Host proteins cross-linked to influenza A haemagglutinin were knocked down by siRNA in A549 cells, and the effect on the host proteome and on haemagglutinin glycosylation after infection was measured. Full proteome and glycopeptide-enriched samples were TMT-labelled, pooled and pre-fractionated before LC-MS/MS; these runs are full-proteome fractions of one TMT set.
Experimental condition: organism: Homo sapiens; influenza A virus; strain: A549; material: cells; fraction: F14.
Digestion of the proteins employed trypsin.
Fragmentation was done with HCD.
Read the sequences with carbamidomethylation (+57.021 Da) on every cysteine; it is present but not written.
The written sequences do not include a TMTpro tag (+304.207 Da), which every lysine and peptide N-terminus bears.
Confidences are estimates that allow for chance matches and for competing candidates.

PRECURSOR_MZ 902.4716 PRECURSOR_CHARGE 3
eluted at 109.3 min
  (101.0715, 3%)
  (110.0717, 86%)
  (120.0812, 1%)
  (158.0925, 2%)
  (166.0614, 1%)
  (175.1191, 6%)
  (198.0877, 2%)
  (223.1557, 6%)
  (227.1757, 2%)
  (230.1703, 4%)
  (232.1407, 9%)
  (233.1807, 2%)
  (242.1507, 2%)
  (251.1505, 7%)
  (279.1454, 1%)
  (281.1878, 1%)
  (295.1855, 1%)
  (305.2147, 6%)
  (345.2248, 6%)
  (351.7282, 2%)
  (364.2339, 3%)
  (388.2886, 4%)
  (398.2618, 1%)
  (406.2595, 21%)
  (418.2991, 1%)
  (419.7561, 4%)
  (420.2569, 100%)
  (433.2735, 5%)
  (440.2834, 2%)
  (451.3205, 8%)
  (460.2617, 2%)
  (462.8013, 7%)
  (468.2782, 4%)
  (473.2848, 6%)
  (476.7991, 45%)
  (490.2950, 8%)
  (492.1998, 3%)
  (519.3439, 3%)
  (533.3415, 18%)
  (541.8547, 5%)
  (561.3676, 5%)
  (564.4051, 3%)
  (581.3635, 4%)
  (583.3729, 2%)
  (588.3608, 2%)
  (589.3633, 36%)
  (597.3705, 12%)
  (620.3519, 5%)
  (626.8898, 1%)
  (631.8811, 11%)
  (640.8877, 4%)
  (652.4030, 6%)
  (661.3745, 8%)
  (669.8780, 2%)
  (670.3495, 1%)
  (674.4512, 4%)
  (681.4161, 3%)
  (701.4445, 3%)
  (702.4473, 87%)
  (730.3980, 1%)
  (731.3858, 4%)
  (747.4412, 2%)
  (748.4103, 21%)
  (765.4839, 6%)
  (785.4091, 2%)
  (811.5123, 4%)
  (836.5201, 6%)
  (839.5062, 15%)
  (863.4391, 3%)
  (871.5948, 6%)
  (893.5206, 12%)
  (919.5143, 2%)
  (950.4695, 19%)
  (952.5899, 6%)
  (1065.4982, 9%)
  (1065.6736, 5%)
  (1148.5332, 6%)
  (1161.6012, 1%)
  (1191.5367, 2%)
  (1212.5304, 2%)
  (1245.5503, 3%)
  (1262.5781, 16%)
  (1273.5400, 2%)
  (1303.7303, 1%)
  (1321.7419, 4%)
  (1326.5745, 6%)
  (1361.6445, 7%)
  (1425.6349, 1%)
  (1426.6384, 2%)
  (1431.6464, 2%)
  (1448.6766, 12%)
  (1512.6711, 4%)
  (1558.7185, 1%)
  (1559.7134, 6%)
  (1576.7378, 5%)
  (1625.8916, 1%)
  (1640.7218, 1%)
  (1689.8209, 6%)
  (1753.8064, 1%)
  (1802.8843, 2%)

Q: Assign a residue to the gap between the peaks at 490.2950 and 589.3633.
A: The gap equals 99.0683 and corresponds to valine (V), which has a residue mass of 99.0684.

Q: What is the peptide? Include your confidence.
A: QGVLHLLQSVNM[+15.9949]DSDQFQLGR, 99%

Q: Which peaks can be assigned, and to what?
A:
b5^2+ 420.2569
b4 702.4473
H immonium 110.0717
b6^2+ 476.7991
b3 589.3633
y6 748.4103
y8 950.4695
b7^2+ 533.3415
y11-CH4SO 1262.5781
b5 839.5062
y13-CH4SO 1448.6766
b8^2+ 597.3705
b9-H2O^2+ 631.8811
y9 1065.4982
y2 232.1407
b2 490.2950
internal-LH 251.1505
y12-CH4SO 1361.6445
y15-CH4SO 1689.8209
y3 345.2248
intact tag 305.2147
y10-CH4SO 1148.5332
y4 473.2848
y11 1326.5745
y1 175.1191
b6 952.5899
internal-LH-CO 223.1557
b1 433.2735
y14-CH4SO 1576.7378
a3 561.3676
y5 620.3519
b7 1065.6736
b9^2+ 640.8877
a5 811.5123
y6-NH3 731.3858
a4 674.4512
y13 1512.6711
y7 863.4391
Q immonium 101.0715
internal-LHL 364.2339
b10-H2O^2+ 681.4161
internal-LQ 242.1507
b11^2+ 747.4412
b8-H2O^2+ 588.3608
internal-LL 227.1757
y12 iso1 1426.6384
y1-NH3 158.0925
y10 1212.5304
F immonium 120.0812
y14 1640.7218
y12 1425.6349
y15 1753.8064

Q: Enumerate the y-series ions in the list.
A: y1, y2, y3, y4, y5, y6, y7, y8, y9, y10, y11, y12, y13, y14 and y15.